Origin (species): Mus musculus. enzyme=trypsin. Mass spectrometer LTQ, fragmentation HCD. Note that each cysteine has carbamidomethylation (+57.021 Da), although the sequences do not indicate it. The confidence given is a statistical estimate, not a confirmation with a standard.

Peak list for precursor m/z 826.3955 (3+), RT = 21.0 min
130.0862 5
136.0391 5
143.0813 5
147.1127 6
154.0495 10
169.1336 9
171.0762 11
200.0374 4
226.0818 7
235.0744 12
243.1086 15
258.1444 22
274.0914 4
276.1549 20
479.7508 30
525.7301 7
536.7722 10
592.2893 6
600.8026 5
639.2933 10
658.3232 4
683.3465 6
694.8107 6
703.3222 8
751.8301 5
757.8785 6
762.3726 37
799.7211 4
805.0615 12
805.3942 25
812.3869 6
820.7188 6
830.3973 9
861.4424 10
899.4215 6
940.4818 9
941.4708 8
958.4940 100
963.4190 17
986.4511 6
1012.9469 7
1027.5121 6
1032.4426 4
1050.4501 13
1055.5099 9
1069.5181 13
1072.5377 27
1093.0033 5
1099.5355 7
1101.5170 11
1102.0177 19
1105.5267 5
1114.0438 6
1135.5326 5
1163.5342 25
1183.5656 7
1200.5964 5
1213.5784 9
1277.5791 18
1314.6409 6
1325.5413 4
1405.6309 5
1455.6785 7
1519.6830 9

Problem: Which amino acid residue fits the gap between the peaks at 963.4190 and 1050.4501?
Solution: The spacing comes out at 87.0311. That corresponds to serine (S), residue mass 87.0320.

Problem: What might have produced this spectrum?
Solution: SM[Oxidation]ESLRQDSLNQNPVSQRDEK, high

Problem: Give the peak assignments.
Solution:
* 958.4940 = y8
* 762.3726 = y6
* 479.7508 = y8++
* 1072.5377 = y9
* 1163.5342 = b10
* 805.3942 = precursor-CH4SO+++ iso1
* 258.1444 = y2-H2O
* 276.1549 = y2
* 1102.0177 = b19++ iso1
* 1277.5791 = b11
* 963.4190 = b8
* 243.1086 = internal NQ
* 1050.4501 = b9
* 235.0744 = b2
* 805.0615 = precursor-CH4SO+++
* 171.0762 = b2-CH4SO
* 1101.5170 = b19++
* 639.2933 = b11++
* 861.4424 = y7
* 536.7722 = y9++
* 1213.5784 = b11-CH4SO
* 940.4818 = y8-H2O
* 1519.6830 = b13
* 1055.5099 = y9-NH3
* 703.3222 = b12++
* 941.4708 = y8-NH3
* 1183.5656 = y10-NH3
* 1455.6785 = b13-CH4SO
* 1099.5355 = b10-CH4SO
* 525.7301 = b9++
* 820.7188 = precursor-NH3+++
* 986.4511 = b9-CH4SO
* 147.1127 = y1
* 757.8785 = y13++
* 694.8107 = b12-NH3++
* 1314.6409 = y11
* 899.4215 = b8-CH4SO
* 683.3465 = internal PVSQRD
* 592.2893 = y10-NH3++
* 1200.5964 = y10
* 130.0862 = y1-NH3
* 600.8026 = y10++
* 1405.6309 = b12
* 751.8301 = b13-NH3++
* 1093.0033 = b19-NH3++
* 1032.4426 = b9-H2O

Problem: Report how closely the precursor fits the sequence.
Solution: The m/z should be 826.3944 in theory, so the error is +1.4 ppm.

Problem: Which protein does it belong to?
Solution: Glutamate receptor ionotropic, NMDA 2A (Grin2a, P35436), residues 1017 to 1037.

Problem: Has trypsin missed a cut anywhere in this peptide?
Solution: 2, C-terminal to R6 and R18.